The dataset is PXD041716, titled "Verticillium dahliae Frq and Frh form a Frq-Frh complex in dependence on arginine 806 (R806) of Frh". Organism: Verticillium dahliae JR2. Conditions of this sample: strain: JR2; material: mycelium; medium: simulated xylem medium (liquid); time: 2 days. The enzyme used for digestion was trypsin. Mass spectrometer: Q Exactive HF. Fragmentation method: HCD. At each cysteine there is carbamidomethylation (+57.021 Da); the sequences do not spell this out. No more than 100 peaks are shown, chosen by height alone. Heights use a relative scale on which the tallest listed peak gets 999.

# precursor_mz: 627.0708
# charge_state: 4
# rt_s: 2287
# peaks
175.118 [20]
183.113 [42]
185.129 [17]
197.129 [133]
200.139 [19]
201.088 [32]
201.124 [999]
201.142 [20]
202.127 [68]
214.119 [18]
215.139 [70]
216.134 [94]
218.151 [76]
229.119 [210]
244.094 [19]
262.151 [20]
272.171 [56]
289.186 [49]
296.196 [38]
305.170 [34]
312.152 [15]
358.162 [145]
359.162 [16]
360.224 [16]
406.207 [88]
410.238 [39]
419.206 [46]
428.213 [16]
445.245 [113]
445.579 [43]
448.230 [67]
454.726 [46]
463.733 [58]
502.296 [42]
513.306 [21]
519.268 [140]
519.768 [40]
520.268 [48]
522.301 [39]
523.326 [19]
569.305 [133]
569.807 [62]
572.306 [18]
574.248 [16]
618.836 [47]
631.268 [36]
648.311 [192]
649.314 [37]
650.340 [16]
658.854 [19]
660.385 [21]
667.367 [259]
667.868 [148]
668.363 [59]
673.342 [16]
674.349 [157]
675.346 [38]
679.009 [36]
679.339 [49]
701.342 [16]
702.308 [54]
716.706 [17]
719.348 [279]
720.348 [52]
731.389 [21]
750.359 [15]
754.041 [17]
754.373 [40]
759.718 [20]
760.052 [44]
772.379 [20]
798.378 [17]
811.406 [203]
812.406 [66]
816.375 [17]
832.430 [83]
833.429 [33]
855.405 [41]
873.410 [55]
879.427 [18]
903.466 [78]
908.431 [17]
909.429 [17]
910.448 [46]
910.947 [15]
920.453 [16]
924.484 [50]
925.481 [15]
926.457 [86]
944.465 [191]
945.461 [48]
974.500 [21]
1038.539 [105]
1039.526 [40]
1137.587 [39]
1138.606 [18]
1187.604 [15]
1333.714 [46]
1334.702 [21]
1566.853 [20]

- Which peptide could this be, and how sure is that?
  DIEISKNEDGAPVVNLHGDAAAAAK
Estimated probability: 99%

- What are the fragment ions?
    218.151 y2
  289.186 y3
  360.224 y4
  216.134 y5++
  502.296 y6
  674.349 y8
  811.406 y9
  406.207 y9++
  924.484 y10
  1038.539 y11
  1137.587 y12
  569.305 y12++
  618.836 y13++
  1333.714 y14
  667.367 y14++
  445.245 y14+++
  731.389 y16++
  910.448 y19++
  974.500 y20++
  679.009 y21+++
  716.706 y22+++
  759.718 y23+++
  229.119 b2
  358.162 b3
  200.139 y2-H2O
  658.854 y14-NH3++
  201.124 a2
  197.129 int. PV
  214.119 int. VN
  244.094 int. NE
  296.196 int. PVV
  410.238 int. PVVN
  523.326 int. PVVNL
  660.385 int. PVVNLH
  202.127 a2 isotope
  359.162 b3 isotope
  445.579 y14+++ isotope
  569.807 y12++ isotope
  667.868 y14++ isotope
  679.339 y21+++ isotope
  760.052 y23+++ isotope
  812.406 y9 isotope
  910.947 y19++ isotope
  925.481 y10 isotope

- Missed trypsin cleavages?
  After K6; 1 in total.